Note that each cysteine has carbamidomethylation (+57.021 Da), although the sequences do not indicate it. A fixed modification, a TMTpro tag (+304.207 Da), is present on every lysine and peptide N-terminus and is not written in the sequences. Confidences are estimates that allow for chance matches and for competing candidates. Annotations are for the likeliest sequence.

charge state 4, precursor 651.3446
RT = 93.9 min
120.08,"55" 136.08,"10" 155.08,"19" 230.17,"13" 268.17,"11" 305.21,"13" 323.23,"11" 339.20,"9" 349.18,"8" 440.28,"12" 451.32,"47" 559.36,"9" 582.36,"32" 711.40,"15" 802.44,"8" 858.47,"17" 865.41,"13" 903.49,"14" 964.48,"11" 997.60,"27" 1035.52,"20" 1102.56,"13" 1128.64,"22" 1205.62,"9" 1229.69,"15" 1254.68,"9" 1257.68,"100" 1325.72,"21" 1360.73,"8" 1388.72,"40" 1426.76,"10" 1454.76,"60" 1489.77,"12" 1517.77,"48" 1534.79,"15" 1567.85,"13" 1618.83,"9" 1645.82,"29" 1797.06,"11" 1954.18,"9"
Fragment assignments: 451.32: y1; 582.36: y2; 711.40: y3; 858.47: y4; 997.60: b3; 1128.64: b4; 1257.68: b5; 1388.72: b6; 1517.77: b7; 1645.82: b8; 1229.69: a5; 1360.73: a6; 1489.77: a7; 120.08: F immonium; 305.21: tag ion
ID: KMEMEMEQVFEMK
Probability: 99%
Alternatives: nothing close
Chemical formula: C95[13C]21H191N19[15N]6O32S4
Precursor error: -0.1 ppm
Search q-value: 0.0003
Observed mass: 2601.349 Da

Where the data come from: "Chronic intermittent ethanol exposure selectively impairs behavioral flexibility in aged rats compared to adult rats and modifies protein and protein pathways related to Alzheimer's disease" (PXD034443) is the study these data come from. Species: Rattus norvegicus. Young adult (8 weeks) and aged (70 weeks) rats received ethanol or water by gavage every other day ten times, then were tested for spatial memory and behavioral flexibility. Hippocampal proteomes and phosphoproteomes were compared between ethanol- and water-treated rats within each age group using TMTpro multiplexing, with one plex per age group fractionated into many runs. Conditions of this sample: material: hippocampus; time: young adult (8 weeks old at start); tmt mix: ethanol gavage and water gavage rats; fraction: 5. Cleavage enzyme: trypsin. Instrument for these spectra: Q Exactive HF.